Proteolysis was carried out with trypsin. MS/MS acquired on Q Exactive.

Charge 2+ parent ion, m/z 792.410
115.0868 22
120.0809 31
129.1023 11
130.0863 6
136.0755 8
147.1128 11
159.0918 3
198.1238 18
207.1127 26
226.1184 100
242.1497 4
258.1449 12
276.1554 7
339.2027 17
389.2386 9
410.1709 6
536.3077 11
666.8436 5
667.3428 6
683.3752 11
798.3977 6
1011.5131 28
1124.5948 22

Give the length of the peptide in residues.
The peptide is 14 residues long.

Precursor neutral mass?
It comes to 1582.805 Da, via (m/z − 1.00728) × 2.

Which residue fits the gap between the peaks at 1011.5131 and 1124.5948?
The step is 113.0817; leucine or isoleucine (L/I) has residue mass 113.0841 and matches it.

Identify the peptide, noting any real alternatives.
SFPQIGGVDFFLEK (high, 99%)

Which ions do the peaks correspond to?
imm. F = 120.0809, y(1)-H2O = 129.1023, y(1)-NH3 = 130.0863, y(1) = 147.1128, internal PQ-CO = 198.1238, a(2) = 207.1127, internal PQ = 226.1184, internal QI = 242.1497, y(2)-H2O = 258.1449, y(2) = 276.1554, internal PQI = 339.2027, y(3) = 389.2386, internal DFF = 410.1709, y(4) = 536.3077, y(12)-NH3^2 = 666.8436, y(12)-NH3^2 iso1 = 667.3428, y(5) = 683.3752, y(6) = 798.3977, y(9) = 1011.5131, y(10) = 1124.5948

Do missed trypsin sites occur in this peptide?
Zero.

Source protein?
4-diphosphocytidyl-2-C-methyl-D-erythritol kinase (ispE, Q31RH7), residues 79 to 92.

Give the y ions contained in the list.
y1, y2, y3, y4, y5, y6, y9 and y10.

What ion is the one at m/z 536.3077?
m/z 536.3077 is assigned as y(4), that is, the last 4 residues (FLEK), charge 1+.